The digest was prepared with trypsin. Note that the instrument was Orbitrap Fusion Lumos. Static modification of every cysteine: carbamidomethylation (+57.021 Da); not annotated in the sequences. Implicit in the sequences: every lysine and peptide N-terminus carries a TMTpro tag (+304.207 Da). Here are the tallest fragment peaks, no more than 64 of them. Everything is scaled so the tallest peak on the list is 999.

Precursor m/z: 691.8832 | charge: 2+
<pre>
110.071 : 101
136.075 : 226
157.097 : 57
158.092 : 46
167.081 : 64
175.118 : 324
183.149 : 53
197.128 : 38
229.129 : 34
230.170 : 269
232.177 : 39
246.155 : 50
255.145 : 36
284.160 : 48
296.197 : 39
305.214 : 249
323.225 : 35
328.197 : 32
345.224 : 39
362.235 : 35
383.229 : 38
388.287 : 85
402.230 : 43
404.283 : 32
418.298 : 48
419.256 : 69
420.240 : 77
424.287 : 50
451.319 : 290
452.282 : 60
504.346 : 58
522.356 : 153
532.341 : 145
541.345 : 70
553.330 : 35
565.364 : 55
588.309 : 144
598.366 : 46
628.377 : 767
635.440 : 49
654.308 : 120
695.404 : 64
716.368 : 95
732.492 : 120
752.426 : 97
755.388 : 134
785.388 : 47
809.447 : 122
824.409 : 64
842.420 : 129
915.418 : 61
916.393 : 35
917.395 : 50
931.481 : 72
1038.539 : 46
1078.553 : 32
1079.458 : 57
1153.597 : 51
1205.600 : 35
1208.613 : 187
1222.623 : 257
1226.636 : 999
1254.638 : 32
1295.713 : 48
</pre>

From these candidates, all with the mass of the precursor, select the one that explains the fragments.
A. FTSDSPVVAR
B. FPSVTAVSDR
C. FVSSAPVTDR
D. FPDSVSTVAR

Which one? A, FTSDSPVVAR. Series b and y, matched ions: 11 for A, 3 for B, 3 for C and 6 for D.

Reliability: high
Assigned peaks: y(1)-NH3 158.092, y(1) 175.118, y(2)-NH3 229.129, y(2) 246.155, int. SPV 284.160, int. PVV 296.197, cleaved tag 305.214, y(3)-NH3 328.197, y(3) 345.224, int. SPVV 383.229, a(1) 424.287, b(1) 452.282, y(5) 541.345, b(2) 553.330, y(6) 628.377, b(4) 755.388, b(5)-H2O 824.409, b(5) 842.420, y(9) 931.481, b(7) 1038.539